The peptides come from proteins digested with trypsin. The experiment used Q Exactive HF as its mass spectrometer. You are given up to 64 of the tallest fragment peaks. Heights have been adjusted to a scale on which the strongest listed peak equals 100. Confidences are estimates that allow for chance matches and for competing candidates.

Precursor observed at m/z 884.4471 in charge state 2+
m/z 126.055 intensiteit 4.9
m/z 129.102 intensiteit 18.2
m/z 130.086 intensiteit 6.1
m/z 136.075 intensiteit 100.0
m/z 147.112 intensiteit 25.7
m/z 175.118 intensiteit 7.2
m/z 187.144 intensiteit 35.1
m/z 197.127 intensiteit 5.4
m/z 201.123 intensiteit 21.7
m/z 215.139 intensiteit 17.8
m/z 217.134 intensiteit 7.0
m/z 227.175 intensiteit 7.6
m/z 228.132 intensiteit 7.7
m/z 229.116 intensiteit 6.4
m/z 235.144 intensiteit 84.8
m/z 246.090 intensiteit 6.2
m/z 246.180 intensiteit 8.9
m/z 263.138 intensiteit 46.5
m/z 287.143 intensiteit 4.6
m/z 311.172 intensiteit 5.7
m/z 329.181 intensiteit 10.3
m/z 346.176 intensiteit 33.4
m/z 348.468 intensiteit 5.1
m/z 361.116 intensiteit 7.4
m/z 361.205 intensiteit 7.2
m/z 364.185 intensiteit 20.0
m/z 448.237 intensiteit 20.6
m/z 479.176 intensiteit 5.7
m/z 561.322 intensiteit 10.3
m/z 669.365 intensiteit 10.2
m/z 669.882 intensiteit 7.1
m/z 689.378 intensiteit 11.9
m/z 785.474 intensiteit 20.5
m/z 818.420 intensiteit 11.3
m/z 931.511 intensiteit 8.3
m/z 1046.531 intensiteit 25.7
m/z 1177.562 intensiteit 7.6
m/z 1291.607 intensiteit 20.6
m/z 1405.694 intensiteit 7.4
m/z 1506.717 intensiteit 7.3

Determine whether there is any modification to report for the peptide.
Nope.

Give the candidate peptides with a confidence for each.
YVTLNMDLEQLSDVK 0.99

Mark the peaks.
ion	m/z
y1-H2O	129.102
y1-NH3	130.086
immonium Y	136.075
y1	147.112
int TL-CO	187.144
int TL-H2O	197.127
int VT	201.123
int TL	215.139
int LN	228.132
int DL	229.116
a2	235.144
int NM	246.090
y2	246.180
b2	263.138
int TLN-H2O	311.172
int TLN	329.181
b3-H2O	346.176
int NMD	361.116
y3	361.205
b3	364.185
y4	448.237
y5	561.322
y6	689.378
y7	818.420
y8	931.511
y9	1046.531
y10	1177.562
y11	1291.607

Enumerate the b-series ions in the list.
b2 and b3.